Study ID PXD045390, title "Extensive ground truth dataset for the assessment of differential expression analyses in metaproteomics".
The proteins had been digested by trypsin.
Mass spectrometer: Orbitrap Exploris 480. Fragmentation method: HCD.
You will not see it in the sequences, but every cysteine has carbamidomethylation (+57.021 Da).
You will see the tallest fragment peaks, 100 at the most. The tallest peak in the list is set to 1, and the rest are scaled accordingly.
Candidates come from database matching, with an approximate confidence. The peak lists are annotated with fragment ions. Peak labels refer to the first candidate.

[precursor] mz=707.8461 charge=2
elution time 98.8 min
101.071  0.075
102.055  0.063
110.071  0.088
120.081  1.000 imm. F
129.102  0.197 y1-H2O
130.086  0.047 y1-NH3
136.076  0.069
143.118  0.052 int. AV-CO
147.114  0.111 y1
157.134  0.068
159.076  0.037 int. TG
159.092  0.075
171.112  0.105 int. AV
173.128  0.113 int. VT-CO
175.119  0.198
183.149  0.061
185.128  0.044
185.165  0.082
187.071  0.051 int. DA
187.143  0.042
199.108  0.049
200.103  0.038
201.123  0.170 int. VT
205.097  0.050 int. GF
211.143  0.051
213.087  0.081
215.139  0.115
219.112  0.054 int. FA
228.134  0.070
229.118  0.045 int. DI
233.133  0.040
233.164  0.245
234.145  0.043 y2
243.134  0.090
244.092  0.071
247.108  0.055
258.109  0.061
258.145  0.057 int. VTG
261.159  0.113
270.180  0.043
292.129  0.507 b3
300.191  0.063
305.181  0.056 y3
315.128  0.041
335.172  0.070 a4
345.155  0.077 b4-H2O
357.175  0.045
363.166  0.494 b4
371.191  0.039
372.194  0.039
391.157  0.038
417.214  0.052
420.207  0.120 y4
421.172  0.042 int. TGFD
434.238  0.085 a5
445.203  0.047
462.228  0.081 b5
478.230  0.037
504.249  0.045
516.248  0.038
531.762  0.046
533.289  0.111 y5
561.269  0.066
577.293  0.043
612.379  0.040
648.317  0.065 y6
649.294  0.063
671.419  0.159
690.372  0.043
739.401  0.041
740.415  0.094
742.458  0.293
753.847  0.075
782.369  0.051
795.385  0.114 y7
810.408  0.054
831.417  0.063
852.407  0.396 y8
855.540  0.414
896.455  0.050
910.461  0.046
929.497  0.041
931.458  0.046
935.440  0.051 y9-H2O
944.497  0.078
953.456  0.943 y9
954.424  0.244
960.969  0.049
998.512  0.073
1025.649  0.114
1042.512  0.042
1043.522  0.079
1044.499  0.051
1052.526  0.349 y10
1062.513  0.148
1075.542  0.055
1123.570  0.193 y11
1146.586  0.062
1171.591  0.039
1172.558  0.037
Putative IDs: {"SGFAVTGFDIDASK": "almost certain, 99%"}
Modifications: none; Calculated mass: 1413.6776 Da; Precursor mass error: +0.0 ppm; Cleavages seen: 11 of 13; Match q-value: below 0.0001; Protein match: O-antigen related protein (pRL110056, Q1M6Y1); Position in protein: 39-52; Taxon: Rhizobium johnstonii; Precursor neutral mass: 1413.678 Da